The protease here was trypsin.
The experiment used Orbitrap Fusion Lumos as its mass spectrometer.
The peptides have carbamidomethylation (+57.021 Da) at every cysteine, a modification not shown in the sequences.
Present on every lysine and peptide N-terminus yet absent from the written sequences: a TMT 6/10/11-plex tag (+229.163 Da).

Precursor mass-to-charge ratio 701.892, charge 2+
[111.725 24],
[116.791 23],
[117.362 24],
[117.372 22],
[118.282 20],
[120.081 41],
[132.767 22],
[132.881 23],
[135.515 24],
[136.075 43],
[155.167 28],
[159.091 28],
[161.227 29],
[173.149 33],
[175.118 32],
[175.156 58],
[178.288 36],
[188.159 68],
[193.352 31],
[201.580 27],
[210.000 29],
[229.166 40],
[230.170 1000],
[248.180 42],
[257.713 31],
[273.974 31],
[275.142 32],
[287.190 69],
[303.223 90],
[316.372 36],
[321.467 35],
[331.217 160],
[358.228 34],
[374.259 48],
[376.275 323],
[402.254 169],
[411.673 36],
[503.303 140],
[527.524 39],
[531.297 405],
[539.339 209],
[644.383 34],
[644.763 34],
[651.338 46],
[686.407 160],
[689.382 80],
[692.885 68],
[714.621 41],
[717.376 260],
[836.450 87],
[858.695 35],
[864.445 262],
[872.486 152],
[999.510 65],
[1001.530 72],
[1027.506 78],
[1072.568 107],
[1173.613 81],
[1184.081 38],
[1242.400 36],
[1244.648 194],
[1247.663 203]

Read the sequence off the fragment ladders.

Precursor record: m/z 701.892 | charge 2+ | neutral mass 1401.769 Da.

From the C-terminus, the y series, with water plus one proton (19.018) as its origin:
y1 376.275: +357.257 = K(+229.16)
y2 539.339: +163.064 = Y
y3 686.407: +147.068 = F
y4 872.486: +186.079 = W
y5 1001.530: +129.044 = E
y6 1072.568: +71.038 = A
Last y ion to whole peptide (MH+): 330.21 = T with the terminal +229.16

b ladder, read from the N-terminal end, beginning with a proton (1.007):
b1 331.217: +330.210 = T with the terminal +229.16
b2 402.254: +71.037 = A
b3 531.297: +129.043 = E
b4 717.376: +186.079 = W
b5 864.445: +147.069 = F
b6 1027.506: +163.061 = Y
What is left from the last b ion to MH+ less water: 357.26 = K(+229.16)

Matched peptide: TAEWFYK. Calculated mass: 1401.770 Da.

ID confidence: 99%
Labelled peaks: 376.275 = y1, 539.339 = y2, 686.407 = y3, 872.486 = y4, 1001.530 = y5, 1072.568 = y6, 331.217 = b1, 402.254 = b2, 531.297 = b3, 717.376 = b4, 864.445 = b5, 1027.506 = b6, 303.223 = a1, 374.259 = a2, 503.303 = a3, 689.382 = a4, 836.450 = a5, 999.510 = a6, 692.885 = parent-H2O++, 120.081 = Imm-F, 136.075 = Imm-Y, 159.091 = Imm-W, 230.170 = whole tag